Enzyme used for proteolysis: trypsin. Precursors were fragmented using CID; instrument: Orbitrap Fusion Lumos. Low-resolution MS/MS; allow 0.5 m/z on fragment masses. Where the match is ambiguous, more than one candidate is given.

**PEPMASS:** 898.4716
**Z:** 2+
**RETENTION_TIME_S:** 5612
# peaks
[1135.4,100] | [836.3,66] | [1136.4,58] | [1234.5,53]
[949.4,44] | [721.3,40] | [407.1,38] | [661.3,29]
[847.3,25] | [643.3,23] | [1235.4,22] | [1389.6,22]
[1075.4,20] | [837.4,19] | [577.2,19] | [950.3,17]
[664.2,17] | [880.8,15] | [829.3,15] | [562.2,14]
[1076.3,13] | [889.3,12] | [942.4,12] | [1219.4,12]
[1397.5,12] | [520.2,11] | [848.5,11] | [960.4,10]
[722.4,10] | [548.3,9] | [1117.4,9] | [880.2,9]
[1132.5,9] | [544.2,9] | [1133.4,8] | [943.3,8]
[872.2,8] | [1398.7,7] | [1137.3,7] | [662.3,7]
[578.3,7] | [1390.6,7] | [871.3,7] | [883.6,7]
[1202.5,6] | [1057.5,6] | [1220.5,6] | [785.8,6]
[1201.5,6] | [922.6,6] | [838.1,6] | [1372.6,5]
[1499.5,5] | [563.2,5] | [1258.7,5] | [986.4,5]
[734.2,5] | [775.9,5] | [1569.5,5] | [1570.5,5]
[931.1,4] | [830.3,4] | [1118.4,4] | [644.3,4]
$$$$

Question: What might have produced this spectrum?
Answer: ILATYVWIDGSGITMR [very strong]

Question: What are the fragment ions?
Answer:
407.1,y3
520.2,y4
544.2,b5-H2O
562.2,b5
563.2,b5 isotope
577.2,y5
578.3,y5 isotope
643.3,b6-H2O
661.3,b6
662.3,b6 isotope
664.2,y6
721.3,y7
722.4,y7 isotope
829.3,b7-H2O
836.3,y8
837.4,y8 isotope
847.3,b7
848.5,b7 isotope
889.3,prec-H2O++
942.4,b8-H2O
943.3,b8-H2O isotope
949.4,y9
950.3,y9 isotope
960.4,b8
1057.5,b9-H2O
1075.4,b9
1076.3,b9 isotope
1117.4,y10-H2O
1132.5,b10
1135.4,y10
1136.4,y10 isotope
1201.5,b11-H2O
1202.5,b11-NH3
1219.4,b11
1220.5,b11 isotope
1234.5,y11
1235.4,y11 isotope
1258.7,b12-H2O
1372.6,b13-NH3
1389.6,b13
1390.6,b13 isotope
1397.5,y12
1398.7,y12 isotope

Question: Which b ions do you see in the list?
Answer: b5, b6, b7, b8, b9, b10, b11 and b13.